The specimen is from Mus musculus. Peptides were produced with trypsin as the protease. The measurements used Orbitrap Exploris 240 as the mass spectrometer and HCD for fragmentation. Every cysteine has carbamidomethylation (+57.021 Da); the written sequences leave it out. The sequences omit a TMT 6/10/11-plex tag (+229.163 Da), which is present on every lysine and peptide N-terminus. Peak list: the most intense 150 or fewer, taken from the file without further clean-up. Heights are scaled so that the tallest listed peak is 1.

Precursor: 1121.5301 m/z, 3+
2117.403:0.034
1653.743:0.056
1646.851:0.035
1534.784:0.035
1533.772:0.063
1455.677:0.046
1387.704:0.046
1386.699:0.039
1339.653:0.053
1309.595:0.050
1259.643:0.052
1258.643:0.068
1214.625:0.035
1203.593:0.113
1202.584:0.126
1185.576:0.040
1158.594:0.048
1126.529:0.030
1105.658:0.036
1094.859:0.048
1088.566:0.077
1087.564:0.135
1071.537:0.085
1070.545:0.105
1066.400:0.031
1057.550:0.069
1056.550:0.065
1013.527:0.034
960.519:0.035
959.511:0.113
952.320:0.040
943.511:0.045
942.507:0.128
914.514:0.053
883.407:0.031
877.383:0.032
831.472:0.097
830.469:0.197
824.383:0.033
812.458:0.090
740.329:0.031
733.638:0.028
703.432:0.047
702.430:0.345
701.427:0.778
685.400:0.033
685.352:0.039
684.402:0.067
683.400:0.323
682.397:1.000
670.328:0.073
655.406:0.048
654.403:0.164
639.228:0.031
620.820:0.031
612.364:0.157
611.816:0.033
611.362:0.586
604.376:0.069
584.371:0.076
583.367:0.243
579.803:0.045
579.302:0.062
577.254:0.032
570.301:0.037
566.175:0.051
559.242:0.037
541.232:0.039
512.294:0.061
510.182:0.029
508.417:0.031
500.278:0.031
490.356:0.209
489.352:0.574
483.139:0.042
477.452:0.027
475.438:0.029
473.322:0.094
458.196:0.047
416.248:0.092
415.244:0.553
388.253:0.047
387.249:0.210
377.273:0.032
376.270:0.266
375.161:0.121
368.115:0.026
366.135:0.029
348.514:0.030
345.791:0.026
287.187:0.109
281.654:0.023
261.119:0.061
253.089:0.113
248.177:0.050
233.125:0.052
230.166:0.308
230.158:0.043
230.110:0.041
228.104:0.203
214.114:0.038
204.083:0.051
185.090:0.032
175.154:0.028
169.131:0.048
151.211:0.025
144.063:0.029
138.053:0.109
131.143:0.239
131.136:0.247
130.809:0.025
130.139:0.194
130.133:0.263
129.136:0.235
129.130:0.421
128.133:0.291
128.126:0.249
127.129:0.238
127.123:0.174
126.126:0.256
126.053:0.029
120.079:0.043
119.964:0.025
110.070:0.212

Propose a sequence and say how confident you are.
GQPVAPYNTTQFLM[Oxidation]DDHDQEEPDLK
How sure: high, 99%
Competing matches: none found

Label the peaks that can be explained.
[(110.070, "imm(H)"), (120.079, "imm(F)"), (126.126, "tag reporter"), (127.123, "tag reporter"), (127.129, "tag reporter"), (128.126, "tag reporter"), (128.133, "tag reporter"), (129.130, "tag reporter"), (129.136, "tag reporter"), (130.133, "tag reporter"), (130.139, "tag reporter"), (131.136, "tag reporter"), (131.143, "tag reporter"), (230.110, "int TQ"), (230.166, "intact tag"), (233.125, "int PY-CO"), (253.089, "int DH"), (261.119, "int PY"), (287.187, "b1"), (368.115, "int DDH"), (375.161, "int PYN"), (376.270, "y1"), (377.273, "y1 iso1"), (387.249, "a2"), (388.253, "a2 iso1"), (415.244, "b2"), (416.248, "b2 iso1"), (483.139, "int DDHD"), (489.352, "y2"), (490.356, "y2 iso1"), (510.182, "int HDQE"), (512.294, "b3"), (577.254, "int PYNTT"), (583.367, "a4"), (584.371, "a4 iso1"), (604.376, "y3"), (611.362, "b4"), (612.364, "b4 iso1"), (654.403, "a5"), (655.406, "a5 iso1"), (670.328, "y9++"), (682.397, "b5"), (683.400, "b5 iso1"), (684.402, "b5 iso2"), (685.400, "b5 iso3"), (701.427, "y4"), (702.430, "y4 iso1"), (703.432, "y4 iso2"), (812.458, "y5-H2O"), (830.469, "y5"), (831.472, "y5 iso1"), (914.514, "a7"), (942.507, "b7"), (943.511, "b7 iso1"), (959.511, "y6"), (960.519, "y6 iso1"), (1056.550, "b8"), (1057.550, "b8 iso1"), (1070.545, "y7-NH3"), (1087.564, "y7"), (1088.566, "y7 iso1"), (1202.584, "y8"), (1203.593, "y8 iso1"), (1258.643, "b10"), (1259.643, "b10 iso1"), (1339.653, "y9"), (1386.699, "b11"), (1387.704, "b11 iso1"), (1533.772, "b12"), (1534.784, "b12 iso1"), (1646.851, "b13")]

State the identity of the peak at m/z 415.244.
That peak, m/z 415.244, is b2: the first 2 residues (GQ), charge 1+.